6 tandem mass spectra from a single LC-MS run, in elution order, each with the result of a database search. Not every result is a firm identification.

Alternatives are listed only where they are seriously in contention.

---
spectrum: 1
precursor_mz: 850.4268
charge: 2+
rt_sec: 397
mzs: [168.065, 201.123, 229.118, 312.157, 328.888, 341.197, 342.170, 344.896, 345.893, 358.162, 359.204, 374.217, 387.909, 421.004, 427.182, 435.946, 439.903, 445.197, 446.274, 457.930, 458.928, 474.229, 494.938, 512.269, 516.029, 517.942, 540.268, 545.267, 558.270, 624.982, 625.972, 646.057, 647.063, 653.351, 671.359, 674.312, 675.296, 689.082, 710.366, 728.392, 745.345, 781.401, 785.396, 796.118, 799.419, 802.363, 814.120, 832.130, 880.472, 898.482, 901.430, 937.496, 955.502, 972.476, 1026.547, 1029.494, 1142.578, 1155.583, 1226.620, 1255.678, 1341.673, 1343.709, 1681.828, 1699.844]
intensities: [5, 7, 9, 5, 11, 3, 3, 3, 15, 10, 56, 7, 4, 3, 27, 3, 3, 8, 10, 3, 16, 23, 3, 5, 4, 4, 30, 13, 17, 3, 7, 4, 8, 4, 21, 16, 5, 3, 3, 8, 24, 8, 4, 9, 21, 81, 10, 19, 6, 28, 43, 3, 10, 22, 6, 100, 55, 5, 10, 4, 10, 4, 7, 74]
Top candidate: DIESILGAVGAEADPSR 99%
Elemental formula: C71H118N20O28
Peak identities:
a2	201.123
b2	229.118
y3-H2O	341.197
b3	358.162
y3	359.204
b4-H2O	427.182
b4	445.197
y4	474.229
b5-H2O	540.268
y5	545.267
b5	558.270
b6-H2O	653.351
b6	671.359
y6	674.312
b7-H2O	710.366
b7	728.392
y7	745.345
b8-H2O	781.401
b8	799.419
y8	802.363
b9-H2O	880.472
b9	898.482
y9	901.430
b10-H2O	937.496
b10	955.502
y10	972.476
b11	1026.547
y11	1029.494
y12	1142.578
b12	1155.583
b13	1226.620
y13	1255.678
b14	1341.673
prec	1699.844

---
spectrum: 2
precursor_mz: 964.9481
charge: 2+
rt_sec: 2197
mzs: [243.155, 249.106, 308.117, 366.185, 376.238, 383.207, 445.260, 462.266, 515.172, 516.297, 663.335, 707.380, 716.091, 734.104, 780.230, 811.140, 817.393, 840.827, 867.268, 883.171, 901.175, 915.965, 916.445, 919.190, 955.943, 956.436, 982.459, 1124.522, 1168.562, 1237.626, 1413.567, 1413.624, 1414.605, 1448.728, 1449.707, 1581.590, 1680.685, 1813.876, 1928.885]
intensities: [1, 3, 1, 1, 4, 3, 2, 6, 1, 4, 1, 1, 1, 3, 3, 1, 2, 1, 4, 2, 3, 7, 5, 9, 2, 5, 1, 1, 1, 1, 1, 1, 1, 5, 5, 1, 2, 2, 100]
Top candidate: KNS[Phospho]APNLGSYVSDAGGGVR 90%
Elemental formula: C77H126N25O31P
Peak identities:
b4-H3PO4	383.207
y5	445.260
y6	516.297
b7-H3PO4	707.380
prec-H3PO4(2+)	915.965
prec-H2O(2+)	955.943
prec-NH3(2+)	956.436
y12	1124.522
y13	1237.626
b13	1413.624
y15	1448.728

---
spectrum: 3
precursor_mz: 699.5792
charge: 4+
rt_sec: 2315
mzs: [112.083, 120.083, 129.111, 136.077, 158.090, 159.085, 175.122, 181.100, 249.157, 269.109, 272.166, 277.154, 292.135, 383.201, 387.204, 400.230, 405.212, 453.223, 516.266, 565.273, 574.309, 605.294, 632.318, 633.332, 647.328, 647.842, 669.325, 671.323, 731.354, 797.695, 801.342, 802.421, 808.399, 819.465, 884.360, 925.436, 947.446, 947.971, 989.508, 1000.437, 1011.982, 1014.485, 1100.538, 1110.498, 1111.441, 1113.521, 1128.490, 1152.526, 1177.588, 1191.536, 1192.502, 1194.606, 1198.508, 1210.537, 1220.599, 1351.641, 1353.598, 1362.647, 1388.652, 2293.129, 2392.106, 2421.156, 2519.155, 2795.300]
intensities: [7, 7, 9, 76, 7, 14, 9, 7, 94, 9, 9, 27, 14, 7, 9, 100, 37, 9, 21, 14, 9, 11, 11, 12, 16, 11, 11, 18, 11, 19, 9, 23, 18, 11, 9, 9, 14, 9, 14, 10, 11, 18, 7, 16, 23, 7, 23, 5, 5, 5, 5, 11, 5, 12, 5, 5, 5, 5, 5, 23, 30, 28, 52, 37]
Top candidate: LYQAEWRPASSDVYPDRPPS[Phospho]PGAR 90%
Elemental formula: C121H180N35O40P
Peak identities:
imm(Y)	136.077
y1-NH3	158.090
y1	175.122
a2	249.157
b2	277.154
y4-NH3	383.201
b3-H2O	387.204
y4	400.230
b3	405.212
y10-H3PO4(2+)	516.266
b5	605.294
y12-H3PO4(2+)	647.328
y21(3+)	797.695
y8-H3PO4	819.465
y11-H3PO4	1194.606
y21-H3PO4	2293.129
y22-H3PO4	2421.156
y22	2519.155
prec	2795.300

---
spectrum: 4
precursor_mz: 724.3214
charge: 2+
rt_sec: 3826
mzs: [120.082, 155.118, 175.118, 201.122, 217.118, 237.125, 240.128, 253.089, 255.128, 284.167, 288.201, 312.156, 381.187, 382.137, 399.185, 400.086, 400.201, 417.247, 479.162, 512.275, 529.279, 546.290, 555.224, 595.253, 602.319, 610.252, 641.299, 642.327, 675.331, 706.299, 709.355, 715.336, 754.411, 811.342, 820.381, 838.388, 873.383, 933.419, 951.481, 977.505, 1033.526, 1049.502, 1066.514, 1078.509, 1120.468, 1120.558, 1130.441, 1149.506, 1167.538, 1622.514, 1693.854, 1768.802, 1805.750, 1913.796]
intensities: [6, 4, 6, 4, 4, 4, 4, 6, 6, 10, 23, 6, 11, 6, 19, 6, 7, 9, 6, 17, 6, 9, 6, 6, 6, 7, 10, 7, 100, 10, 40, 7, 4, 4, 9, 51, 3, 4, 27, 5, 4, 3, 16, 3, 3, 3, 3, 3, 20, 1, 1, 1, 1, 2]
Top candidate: S[Phospho]LTDLEYEELR 90%; alternatively SLT[Phospho]DLEYEELR 5%
Localization is not certain.
Elemental formula: C59H95N14O26P
Peak identities (best match):
y1	175.118
y2	288.201
b3	382.137
b4-H3PO4	399.185
y3	417.247
b4-H2O	479.162
b5-H3PO4	512.275
y4	546.290
b5	610.252
prec-H3PO4(2+)	675.331
y5	709.355
y6-H2O	820.381
y6	838.388
b8-H3PO4	933.419
y7	951.481
y8	1066.514
y9	1167.538

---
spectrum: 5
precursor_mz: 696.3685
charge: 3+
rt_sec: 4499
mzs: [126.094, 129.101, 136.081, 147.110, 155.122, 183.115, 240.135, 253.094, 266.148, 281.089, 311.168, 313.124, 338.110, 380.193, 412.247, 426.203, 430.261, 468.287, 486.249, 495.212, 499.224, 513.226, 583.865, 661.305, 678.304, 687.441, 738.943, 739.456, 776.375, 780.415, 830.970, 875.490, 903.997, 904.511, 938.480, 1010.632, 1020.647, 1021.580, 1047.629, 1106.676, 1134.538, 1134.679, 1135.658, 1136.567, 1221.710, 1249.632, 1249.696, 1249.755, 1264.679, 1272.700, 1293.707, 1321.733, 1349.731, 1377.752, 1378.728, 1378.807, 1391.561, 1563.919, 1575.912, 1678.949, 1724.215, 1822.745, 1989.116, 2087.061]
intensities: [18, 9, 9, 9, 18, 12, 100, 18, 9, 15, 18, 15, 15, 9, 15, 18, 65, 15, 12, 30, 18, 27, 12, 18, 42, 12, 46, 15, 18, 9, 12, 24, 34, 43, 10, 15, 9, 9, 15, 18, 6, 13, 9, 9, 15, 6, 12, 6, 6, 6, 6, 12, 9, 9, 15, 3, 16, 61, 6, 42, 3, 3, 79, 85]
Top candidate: S[Phospho]LGADSPNVRPGISLIPSVK 90%
Elemental formula: C88H152N25O31P
Peak identities:
y1-H2O	129.101
y1	147.110
b2-H3PO4	183.115
b3-H3PO4	240.135
a2	253.094
b2	281.089
b4-H3PO4	311.168
b3	338.110
y4-H2O	412.247
b5-H3PO4	426.203
y4	430.261
b6-H3PO4	513.226
y11(2+)	583.865
y14(2+)	738.943
b16-H3PO4(2+)	780.415
y16-H2O(2+)	830.970
y17(2+)	875.490
y18(2+)	903.997
y10	1010.632
y15	1563.919
y16	1678.949

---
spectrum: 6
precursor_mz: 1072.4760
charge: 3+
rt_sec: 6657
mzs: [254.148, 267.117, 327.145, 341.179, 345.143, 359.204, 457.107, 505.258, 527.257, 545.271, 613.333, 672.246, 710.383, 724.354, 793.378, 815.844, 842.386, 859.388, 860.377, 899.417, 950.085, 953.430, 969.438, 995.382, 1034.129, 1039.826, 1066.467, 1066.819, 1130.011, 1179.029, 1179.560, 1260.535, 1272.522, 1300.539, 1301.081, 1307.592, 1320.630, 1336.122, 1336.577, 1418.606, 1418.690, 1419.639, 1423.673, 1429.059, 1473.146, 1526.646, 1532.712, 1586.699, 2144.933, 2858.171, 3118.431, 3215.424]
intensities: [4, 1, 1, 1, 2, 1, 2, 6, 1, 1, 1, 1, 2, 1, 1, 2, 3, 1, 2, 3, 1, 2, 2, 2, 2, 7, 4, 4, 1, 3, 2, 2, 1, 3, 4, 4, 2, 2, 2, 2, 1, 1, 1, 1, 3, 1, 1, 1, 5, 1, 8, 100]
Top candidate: ASISGEAGGEPHLHQNPDGTTSTEGIS[Phospho]PSSSK 45%; alternatively ASISGEAGGEPHLHQNPDGTTS[Phospho]TEGISPSSSK 5%
Localization is not certain.
Peak identities (best match):
b3-H2O	254.148
b4-H2O	341.179
internal SGEA	345.143
y5	505.258
b16(2+)	793.378
y16(2+)	815.844
b10	859.388
b18(2+)	899.417
b20-H2O(2+)	969.438
prec-H3PO4(3+)	1039.826
prec-H2O(3+)	1066.467
prec-NH3(3+)	1066.819
y22(2+)	1179.029
y12	1260.535
y14-H3PO4	1320.630
y14	1418.606
b31-NH3(2+)	1526.646
y16-H3PO4	1532.712
prec	3215.424

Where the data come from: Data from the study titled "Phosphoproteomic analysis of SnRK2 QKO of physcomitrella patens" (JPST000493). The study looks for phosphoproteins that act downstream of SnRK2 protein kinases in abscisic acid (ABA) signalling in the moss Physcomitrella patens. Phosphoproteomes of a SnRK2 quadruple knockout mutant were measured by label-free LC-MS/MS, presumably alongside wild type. Phosphopeptide analysis by LC-MS/MS on a TripleTOF 5600; identification with Mascot and label-free quantification with Skyline. Experimental condition: organism: Physcomitrella patens. The protease here was trypsin. Instrument for these spectra: TripleTOF 5600.